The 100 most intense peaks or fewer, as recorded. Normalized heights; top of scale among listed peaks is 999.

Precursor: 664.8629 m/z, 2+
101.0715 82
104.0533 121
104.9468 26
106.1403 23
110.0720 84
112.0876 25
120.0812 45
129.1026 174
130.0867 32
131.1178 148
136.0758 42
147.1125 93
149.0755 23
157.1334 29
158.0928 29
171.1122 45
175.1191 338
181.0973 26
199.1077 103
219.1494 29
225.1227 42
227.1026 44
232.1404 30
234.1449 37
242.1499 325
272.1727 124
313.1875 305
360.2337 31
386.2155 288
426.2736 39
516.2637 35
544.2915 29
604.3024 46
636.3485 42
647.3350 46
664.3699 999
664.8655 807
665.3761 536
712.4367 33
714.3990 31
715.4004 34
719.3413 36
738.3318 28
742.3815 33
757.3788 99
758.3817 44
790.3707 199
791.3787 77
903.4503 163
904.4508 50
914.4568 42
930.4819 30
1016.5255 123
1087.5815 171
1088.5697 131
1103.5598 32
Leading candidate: LQALLADEDGRK
Assignment confidence: 99%
Also possible: none found
Molecular formula: C56H97N17O20; Explained intensity: 43%; Backbone bonds with an ion: 8 of 11; Precursor neutral mass: 1327.711 Da
Fragment matches:
* 147.11 = y1
* 360.23 = y3
* 604.30 = y5
* 719.34 = y6
* 790.37 = y7
* 903.45 = y8
* 1016.53 = y9
* 1087.58 = y10
* 544.29 = y10^2+
* 242.15 = b2
* 313.19 = b3
* 426.27 = b4
* 129.10 = y1-H2O
* 130.09 = y1-NH3
* 225.12 = b2-NH3
* 664.87 = prec^2+
* 101.07 = imm(Q)
* 112.09 = imm(R-NH3)
* 791.38 = y7 13C
* 904.45 = y8 13C

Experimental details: The sample was sourced from Myxococcus xanthus DK 1622. Recorded for this sample: strain: DK1622 derivative. Digestion: trypsin. Instrument used: Q Exactive.